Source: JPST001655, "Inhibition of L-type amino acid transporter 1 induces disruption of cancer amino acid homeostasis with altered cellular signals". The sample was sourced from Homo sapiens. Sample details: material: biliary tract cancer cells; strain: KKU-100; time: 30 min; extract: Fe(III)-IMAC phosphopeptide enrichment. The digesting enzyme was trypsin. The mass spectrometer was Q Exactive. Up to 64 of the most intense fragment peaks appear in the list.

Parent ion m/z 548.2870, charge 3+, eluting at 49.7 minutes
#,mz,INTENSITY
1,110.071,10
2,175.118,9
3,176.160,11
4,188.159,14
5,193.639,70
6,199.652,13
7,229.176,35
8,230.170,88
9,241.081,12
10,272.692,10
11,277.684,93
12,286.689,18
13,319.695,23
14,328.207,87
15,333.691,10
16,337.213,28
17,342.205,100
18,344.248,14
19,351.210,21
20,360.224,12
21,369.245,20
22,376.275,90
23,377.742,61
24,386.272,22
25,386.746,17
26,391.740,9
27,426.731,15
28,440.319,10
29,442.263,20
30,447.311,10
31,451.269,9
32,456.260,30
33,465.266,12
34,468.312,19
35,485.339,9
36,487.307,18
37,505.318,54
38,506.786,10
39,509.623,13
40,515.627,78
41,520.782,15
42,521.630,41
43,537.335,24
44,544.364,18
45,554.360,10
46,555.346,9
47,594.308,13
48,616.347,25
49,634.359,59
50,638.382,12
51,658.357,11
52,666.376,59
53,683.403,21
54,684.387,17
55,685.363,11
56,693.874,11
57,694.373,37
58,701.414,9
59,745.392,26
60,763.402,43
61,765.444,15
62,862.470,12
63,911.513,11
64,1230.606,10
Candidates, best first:
1. [+229.1629]-RVS[+79.9663]EVEEEK[+229.1629] (99%)
Elemental formula: C61[13C]8H118N15[15N]2O26P
Calculated mass: 1641.8381 Da
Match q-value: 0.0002
Protein: U4/U6.U5 tri-snRNP-associated protein 1 (SART1, O43290)
Residues: 446-454
Species: Homo sapiens
Measured neutral mass: 1641.839 Da
Residues whose order the peaks leave open: S3-E4
Annotation:
ion	m/z
b4-H3PO4²⁺	342.205
b3-H3PO4²⁺	277.684
y1	376.275
tag ion	230.170
precursor-H3PO4³⁺	515.627
b1²⁺	193.639
y3	634.359
y2	505.318
y4	763.402
b6-H3PO4²⁺	456.260
y4-H2O	745.392
y3-H2O	616.347
b1	386.272
b4-H3PO4	683.403
b2-NH3	468.312
y2-H2O	487.307
b7-H3PO4²⁺	520.782
y5	862.470
b6-H3PO4	911.513
b3-H3PO4	554.360
b5-H3PO4²⁺	391.740
b2	485.339